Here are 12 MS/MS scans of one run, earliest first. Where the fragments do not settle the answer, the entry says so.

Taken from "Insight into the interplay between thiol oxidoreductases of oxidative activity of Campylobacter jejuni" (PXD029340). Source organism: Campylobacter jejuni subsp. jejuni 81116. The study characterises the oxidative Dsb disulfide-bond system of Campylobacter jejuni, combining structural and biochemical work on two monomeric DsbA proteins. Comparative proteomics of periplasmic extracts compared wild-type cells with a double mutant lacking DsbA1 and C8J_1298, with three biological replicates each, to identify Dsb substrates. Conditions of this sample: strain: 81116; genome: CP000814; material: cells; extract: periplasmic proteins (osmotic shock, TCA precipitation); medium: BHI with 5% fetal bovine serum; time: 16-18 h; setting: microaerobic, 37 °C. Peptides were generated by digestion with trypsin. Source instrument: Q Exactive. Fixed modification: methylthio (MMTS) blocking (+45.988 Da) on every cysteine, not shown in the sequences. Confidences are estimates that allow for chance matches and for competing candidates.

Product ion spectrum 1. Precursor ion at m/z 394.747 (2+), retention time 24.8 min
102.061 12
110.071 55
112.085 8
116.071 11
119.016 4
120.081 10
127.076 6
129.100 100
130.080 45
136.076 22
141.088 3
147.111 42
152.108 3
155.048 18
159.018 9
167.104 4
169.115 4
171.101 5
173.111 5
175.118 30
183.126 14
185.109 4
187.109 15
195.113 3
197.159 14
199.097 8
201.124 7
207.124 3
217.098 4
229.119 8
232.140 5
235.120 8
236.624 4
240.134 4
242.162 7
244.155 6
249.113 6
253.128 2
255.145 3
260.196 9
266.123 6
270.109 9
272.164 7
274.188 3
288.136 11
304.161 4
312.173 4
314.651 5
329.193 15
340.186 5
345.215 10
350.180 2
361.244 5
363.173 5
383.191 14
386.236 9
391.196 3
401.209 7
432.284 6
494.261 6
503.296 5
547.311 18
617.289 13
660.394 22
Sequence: KLDATIK - 0.45; else KIDATIK - 0.45
Observed mass: 787.479 Da
Annotation for the first candidate:
y1 147.111
y2 260.196
b3-NH3 340.186
y3 361.244
prec-NH3 2+ 386.236
y4 432.284
y5 547.311
y6 660.394

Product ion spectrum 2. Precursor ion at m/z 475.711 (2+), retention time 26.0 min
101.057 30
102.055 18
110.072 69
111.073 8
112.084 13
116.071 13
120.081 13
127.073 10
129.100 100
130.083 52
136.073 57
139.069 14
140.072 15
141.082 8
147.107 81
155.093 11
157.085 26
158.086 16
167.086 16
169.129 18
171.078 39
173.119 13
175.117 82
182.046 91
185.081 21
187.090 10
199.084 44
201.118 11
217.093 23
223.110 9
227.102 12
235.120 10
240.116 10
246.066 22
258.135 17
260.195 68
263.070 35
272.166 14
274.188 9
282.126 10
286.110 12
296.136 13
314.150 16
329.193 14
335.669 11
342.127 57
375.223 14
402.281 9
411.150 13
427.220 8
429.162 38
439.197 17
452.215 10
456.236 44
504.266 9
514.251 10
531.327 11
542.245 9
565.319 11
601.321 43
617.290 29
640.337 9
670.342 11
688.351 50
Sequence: DM(ox)SPEDIK - 0.90
Modifications: oxidation on M2 | Calculated monoisotopic mass: 949.4063 Da | Backbone bonds with an ion: 5 of 7 | Observed mass: 949.407 Da | Order not shown by the fragments: D1-M2, I7-K8
Annotation:
imm. E 102.055
y2 260.195
b2 263.070
y3 375.223
y4 504.266
y5 601.321
y6-H2O 670.342
y6 688.351

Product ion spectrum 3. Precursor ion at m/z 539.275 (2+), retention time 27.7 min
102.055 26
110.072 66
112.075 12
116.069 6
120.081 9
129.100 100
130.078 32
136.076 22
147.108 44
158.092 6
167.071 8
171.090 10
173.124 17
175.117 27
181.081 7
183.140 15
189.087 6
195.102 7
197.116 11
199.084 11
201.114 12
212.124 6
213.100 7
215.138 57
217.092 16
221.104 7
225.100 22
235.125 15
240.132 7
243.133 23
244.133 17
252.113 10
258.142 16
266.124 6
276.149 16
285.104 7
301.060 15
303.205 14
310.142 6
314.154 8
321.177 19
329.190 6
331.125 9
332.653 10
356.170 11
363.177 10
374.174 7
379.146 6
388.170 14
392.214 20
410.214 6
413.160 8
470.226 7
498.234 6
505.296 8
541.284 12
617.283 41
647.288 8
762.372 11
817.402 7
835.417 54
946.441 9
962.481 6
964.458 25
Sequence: IESENLASSK - 0.90
Modifications: none | Calculated monoisotopic mass: 1076.5350 Da | Backbone bonds with an ion: 5 of 9 | Protein's organism: Campylobacter jejuni | Observed mass: 1076.535 Da | Order not shown by the fragments: S3-N5, S8-K10
Annotation:
imm. E 102.055
a2 215.138
b2 243.133
y3 321.177
int(SEN) 331.125
y4 392.214
y5 505.296
y8-H2O 817.402
y8 835.417
y9-H2O 946.441
y9 964.458

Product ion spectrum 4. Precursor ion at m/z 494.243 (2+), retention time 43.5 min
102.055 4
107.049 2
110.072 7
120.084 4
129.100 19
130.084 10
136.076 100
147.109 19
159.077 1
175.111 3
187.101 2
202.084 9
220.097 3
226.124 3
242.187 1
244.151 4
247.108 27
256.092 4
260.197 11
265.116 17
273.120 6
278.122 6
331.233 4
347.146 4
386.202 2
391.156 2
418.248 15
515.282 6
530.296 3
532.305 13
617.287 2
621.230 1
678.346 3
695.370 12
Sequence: EYYNSALK - 0.85
Modifications: none | Calculated monoisotopic mass: 986.4709 Da | Backbone bonds with an ion: 4 of 7 | Observed mass: 986.471 Da | Order not shown by the fragments: E1-Y2, N4-S5, L7-K8
Annotation:
a1 102.055
y1-NH3 130.084
imm. Y 136.076
int(SA) 159.077
int(NS) 202.084
y2-H2O 242.187
y2 260.197
a2 265.116
int(NSA) 273.120
y3 331.233
int(NSAL) 386.202
y5-NH3 515.282
y5 532.305
y6-NH3 678.346
y6 695.370

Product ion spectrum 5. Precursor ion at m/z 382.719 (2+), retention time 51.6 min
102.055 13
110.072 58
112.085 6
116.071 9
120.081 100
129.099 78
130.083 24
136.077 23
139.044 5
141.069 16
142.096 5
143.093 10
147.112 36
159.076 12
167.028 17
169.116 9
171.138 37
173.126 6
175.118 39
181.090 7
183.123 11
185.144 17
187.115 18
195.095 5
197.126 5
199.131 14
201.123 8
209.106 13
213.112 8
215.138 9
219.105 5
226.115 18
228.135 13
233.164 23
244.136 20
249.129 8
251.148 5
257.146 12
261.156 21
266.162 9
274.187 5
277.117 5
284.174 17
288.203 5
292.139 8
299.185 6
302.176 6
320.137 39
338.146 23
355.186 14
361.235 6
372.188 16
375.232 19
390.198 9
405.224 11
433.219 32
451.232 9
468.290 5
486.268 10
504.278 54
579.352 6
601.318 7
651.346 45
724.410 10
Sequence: IFAATNK - 0.50
Observed mass: 763.423 Da
Annotation:
imm. F 120.081
y1 147.112
a2 233.164
b2 261.156
b5-H2O 486.268
b5 504.278
y6 651.346

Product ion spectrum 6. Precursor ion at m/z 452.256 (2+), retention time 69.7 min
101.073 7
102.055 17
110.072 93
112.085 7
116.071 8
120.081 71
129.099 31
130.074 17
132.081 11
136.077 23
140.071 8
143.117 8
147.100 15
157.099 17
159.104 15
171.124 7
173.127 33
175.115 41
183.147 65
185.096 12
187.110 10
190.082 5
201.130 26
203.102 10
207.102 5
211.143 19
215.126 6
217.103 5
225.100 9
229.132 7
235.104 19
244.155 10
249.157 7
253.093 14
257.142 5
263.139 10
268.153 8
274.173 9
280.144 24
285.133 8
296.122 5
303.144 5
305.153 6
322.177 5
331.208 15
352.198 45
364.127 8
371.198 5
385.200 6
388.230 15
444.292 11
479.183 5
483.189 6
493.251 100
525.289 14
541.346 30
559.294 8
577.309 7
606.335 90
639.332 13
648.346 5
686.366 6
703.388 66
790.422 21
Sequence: ISPLGNFR - 0.80
Observed mass: 902.497 Da
Annotation:
imm. F 120.081
a2 173.127
y6 2+ 352.198
y4 493.251
y5 606.335
y6-NH3 686.366
y6 703.388
y7 790.422

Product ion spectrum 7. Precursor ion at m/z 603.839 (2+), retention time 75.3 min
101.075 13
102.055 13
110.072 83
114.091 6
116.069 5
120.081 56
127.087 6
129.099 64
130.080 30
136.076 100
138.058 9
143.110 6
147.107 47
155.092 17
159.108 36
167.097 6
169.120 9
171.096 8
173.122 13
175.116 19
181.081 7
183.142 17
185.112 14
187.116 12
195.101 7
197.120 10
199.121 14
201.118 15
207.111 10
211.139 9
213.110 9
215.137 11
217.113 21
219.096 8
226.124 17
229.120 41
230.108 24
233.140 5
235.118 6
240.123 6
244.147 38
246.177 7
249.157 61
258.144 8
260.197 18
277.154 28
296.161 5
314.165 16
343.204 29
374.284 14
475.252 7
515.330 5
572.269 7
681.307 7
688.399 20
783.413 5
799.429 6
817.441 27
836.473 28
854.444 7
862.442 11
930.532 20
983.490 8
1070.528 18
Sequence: LYIESGANIVK - 0.70
Observed mass: 1205.663 Da
Annotation:
imm. E 102.055
imm. Y 136.076
y2 246.177
a2 249.157
b2 277.154
y7 688.399
y8-H2O 799.429
y8 817.441
y9 930.532

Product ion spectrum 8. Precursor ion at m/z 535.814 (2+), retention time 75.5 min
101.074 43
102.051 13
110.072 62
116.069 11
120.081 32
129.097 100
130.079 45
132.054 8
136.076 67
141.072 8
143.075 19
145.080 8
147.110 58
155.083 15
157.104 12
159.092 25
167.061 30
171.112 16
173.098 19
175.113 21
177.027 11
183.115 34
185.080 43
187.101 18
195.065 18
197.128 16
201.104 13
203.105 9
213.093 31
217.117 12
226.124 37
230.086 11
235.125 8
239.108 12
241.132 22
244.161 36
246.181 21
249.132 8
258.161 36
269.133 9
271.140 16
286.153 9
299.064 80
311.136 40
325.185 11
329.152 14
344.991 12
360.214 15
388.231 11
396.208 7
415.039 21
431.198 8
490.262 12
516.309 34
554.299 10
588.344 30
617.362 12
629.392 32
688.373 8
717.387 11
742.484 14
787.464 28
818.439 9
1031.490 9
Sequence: EAQILGVNVK - 0.80
Observed mass: 1069.613 Da
Annotation:
y1 147.110
y2 246.181
b3-H2O 311.136
y3 360.214
y5 516.309
y6 629.392
y7 742.484

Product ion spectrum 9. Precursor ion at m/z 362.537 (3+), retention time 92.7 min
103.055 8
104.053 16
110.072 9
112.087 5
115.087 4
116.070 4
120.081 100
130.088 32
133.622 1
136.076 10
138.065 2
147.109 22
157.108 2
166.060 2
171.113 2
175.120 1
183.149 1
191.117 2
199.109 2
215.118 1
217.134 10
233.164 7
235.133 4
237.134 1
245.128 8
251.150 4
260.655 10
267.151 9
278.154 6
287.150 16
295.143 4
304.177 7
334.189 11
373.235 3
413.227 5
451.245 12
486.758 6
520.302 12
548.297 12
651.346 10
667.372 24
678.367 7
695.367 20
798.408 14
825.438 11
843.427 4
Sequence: IFFRPFMK - 0.75
Observed mass: 1084.589 Da
Annotation:
imm. M 104.053
imm. R-NH3 112.087
imm. F 120.081
y1-NH3 130.088
int(PF-CO) 217.134
a2 233.164
int(PF) 245.128
int(FF-CO) 267.151
y2 278.154
int(FF) 295.143
int(FR) 304.177
y6 2+ 413.227
int(FFR) 451.245
y7 2+ 486.758
int(FFRP) 548.297
y5 678.367
y6 825.438

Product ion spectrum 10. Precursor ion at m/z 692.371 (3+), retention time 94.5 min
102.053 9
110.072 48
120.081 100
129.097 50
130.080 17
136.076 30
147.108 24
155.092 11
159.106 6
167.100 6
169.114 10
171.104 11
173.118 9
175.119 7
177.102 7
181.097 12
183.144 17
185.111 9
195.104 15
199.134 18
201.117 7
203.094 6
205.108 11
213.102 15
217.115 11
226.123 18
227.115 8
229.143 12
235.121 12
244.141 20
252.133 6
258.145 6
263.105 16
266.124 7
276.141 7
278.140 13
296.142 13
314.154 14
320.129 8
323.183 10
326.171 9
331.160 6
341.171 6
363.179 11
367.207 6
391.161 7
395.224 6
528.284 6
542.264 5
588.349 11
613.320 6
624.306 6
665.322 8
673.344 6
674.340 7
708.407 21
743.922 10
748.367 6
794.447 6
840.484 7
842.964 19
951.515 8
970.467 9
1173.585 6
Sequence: AGFDPTAPDLHLGHSVVLTK - 0.55
Observed mass: 2074.091 Da
Annotation:
imm. H 110.072
imm. F 120.081
int(PDL) 326.171
b4 391.161
y13 2+ 708.407
y14 2+ 743.922
y15 2+ 794.447
y8 840.484
y16 2+ 842.964

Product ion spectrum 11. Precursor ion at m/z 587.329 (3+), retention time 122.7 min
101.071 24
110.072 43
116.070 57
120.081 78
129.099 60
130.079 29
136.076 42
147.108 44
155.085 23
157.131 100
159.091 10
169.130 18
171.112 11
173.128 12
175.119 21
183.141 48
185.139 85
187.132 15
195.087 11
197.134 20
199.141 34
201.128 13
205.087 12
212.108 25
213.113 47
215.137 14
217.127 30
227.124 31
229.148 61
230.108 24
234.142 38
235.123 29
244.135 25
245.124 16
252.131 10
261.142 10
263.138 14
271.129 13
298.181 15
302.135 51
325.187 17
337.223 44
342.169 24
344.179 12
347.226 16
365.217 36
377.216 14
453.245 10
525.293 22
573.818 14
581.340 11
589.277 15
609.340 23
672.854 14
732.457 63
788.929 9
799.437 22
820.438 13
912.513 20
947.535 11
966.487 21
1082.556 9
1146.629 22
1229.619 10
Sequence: ALITQSPHLSFAFLSK - 0.90
Modifications: none | Calculated monoisotopic mass: 1758.9669 Da | Backbone bonds with an ion: 6 of 15 | Protein's organism: Campylobacter jejuni | Observed mass: 1758.965 Da | Order not shown by the fragments: A1-S6, S10-F13, S15-K16
Annotation:
imm. Q 101.071
imm. H 110.072
imm. F 120.081
a2 157.131
y2 234.142
y3 347.226
y9 2+ 525.293
y10 2+ 573.818
y12-NH3 2+ 672.854
y7 799.437
y8 912.513
y10 1146.629

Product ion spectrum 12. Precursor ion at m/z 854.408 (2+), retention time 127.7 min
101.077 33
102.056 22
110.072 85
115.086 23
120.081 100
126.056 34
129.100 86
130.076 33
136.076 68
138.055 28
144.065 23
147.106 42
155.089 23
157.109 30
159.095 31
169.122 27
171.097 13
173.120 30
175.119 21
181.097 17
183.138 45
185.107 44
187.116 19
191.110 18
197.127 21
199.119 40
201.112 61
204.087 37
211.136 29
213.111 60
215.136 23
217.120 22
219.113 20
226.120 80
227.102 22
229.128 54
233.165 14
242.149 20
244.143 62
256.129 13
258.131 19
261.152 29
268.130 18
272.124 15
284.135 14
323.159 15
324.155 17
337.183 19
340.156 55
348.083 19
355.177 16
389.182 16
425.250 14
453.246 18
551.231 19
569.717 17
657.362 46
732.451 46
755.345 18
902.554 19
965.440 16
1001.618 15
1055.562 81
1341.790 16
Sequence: no confident match
Observed mass: 1706.801 Da